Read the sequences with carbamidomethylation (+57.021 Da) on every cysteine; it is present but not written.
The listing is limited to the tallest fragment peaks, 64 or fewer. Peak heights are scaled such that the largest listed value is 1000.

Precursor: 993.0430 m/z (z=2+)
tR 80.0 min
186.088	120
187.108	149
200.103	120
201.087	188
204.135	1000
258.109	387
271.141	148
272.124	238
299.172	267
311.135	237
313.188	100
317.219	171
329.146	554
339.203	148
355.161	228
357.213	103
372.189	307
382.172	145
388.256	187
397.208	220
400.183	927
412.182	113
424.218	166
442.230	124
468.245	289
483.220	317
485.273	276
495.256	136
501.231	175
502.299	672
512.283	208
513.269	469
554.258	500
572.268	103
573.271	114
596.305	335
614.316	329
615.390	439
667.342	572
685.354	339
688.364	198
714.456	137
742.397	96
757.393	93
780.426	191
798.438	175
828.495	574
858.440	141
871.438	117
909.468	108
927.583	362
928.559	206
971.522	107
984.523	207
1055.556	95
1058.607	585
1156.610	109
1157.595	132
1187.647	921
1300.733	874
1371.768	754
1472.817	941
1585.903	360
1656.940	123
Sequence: GAEAALTALEMVNVINAIKG
Conf.: 0.99
Chemical formula: C86H149N23O28S | Precursor mass error: +2.6 ppm | Matched intensity: 77% | Bonds covered: 15 of 19 | From protein: 6,7-dimethyl-8-ribityllumazine synthase (ribH, Q7N0I9) | Protein positions: 137-156 | Species: Photorhabdus laumondii | Measured neutral mass: 1984.071 Da
Matched peaks: int NA = 186.09 | y2-NH3 = 187.11 | int AE = 201.09 | y2 = 204.14 | b3 = 258.11 | int AEA = 272.12 | int INA = 299.17 | b4-H2O = 311.14 | int VNV = 313.19 | y3 = 317.22 | b4 = 329.15 | int AALT = 357.21 | a5 = 372.19 | b5-H2O = 382.17 | y4 = 388.26 | b5 = 400.18 | y5-NH3 = 485.27 | b6-H2O = 495.26 | y5 = 502.30 | b6 = 513.27 | b7-H2O = 596.31 | b7 = 614.32 | y6 = 615.39 | b8-H2O = 667.34 | b8 = 685.35 | y7 = 714.46 | b9-H2O = 780.43 | b9 = 798.44 | y8 = 828.50 | b10-H2O = 909.47 | precursor-NH3^2 = 984.52 | y10 = 1058.61 | b12 = 1157.60 | y11 = 1187.65 | y12 = 1300.73 | y13 = 1371.77 | y14 = 1472.82 | y15 = 1585.90 | y16 = 1656.94

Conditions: The material is from Photorhabdus laumondii. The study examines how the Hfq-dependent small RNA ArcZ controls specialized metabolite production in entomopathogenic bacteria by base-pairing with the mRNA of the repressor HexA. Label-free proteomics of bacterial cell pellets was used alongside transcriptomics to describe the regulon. Protease: trypsin. Spectra from Q Exactive.